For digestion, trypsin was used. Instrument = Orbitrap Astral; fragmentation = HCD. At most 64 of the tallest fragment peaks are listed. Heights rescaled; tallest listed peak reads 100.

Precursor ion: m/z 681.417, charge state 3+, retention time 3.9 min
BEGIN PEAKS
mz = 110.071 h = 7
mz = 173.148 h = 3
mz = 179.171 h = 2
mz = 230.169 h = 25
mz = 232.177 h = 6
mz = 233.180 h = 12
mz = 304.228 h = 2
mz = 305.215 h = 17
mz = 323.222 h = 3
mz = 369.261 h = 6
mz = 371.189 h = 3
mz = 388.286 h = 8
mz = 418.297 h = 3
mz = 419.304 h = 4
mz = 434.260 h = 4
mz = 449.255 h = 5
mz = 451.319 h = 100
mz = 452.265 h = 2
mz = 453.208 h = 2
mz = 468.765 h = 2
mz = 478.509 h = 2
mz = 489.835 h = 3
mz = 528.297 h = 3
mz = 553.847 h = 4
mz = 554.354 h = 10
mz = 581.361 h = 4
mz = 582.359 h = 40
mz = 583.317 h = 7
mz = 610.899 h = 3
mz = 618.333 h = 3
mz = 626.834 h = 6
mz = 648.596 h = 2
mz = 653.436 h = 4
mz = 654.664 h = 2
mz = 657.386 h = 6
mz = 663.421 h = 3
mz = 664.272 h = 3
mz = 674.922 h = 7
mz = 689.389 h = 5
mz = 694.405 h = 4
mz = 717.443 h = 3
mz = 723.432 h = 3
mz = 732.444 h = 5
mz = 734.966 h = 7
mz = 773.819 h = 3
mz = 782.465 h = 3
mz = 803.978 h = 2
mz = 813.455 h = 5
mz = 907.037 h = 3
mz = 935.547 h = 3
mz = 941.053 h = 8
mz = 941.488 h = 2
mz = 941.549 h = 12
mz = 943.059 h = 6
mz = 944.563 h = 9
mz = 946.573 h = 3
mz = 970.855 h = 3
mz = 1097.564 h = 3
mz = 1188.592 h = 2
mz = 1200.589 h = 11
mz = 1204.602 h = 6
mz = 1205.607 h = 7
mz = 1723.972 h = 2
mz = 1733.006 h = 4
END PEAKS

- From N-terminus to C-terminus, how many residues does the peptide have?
  9 amino acid residues.

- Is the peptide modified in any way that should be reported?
  Yes, namely a TMTpro tag on the N-terminus, a TMTpro tag on K1 and a TMTpro tag on K9.

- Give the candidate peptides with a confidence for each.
  (+304.21)-K(+304.21)IQELQNEK(+304.21) - fairly confident

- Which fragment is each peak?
  451.319 (y1), 694.405 (y3), 935.547 (y5), 369.261 (b1++), 489.835 (b3++), 554.354 (b4++), 610.899 (b5++), 674.922 (b6++), 723.432 (b7-NH3++), 371.189 (int. IQE), 305.215 (cleaved tag)